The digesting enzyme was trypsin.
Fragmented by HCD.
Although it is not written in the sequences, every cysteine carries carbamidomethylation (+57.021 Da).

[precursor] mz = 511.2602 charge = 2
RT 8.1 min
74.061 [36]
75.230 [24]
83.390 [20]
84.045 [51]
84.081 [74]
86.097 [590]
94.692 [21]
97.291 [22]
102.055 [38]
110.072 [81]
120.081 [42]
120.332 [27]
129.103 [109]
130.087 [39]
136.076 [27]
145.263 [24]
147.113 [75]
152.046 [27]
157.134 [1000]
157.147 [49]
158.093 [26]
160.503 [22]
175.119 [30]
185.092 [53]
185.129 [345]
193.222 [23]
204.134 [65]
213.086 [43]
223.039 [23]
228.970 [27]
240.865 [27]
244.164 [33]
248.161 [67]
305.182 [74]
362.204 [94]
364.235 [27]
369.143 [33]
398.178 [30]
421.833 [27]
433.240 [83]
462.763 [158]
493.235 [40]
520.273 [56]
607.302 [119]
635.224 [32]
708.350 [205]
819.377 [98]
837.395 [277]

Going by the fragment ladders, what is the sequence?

The precursor is at m/z 511.2602, its charge is 2+, and its neutral mass is 1020.506 Da.

Reading the y ions from the C-terminus, with water plus a proton (19.018) as the start:
y1 147.113: +128.095 = K
y2 204.134: +57.021 = G
y3 305.182: +101.048 = T
y4 362.204: +57.022 = G
y5 433.240: +71.036 = A
y6 520.273: +87.033 = S
y7 607.302: +87.029 = S
y8 708.350: +101.048 = T
y9 837.395: +129.045 = E
Between the last y ion and the whole peptide (MH+): 184.12 = possibly A + L/I (order not shown)

Result: {184.12}ETSSAGTGK, incomplete where a mass is shown.

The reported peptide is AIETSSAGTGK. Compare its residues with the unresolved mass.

AI accounts for the 184.12 gap (calc. 184.121).
Whole peptide: calculated 1020.509 Da, measured 1020.506.

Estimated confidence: 90%
Annotation: 147.113 -> y1 | 204.134 -> y2 | 305.182 -> y3 | 362.204 -> y4 | 433.240 -> y5 | 520.273 -> y6 | 607.302 -> y7 | 708.350 -> y8 | 837.395 -> y9 | 185.129 -> b2 | 129.103 -> y1-H2O | 130.087 -> y1-NH3 | 819.377 -> y9-H2O | 157.134 -> a2 | 74.061 -> Imm-T | 84.045 -> Imm-E-H2O | 84.081 -> Imm-K-NH3 | 86.097 -> Imm-L/I | 102.055 -> Imm-E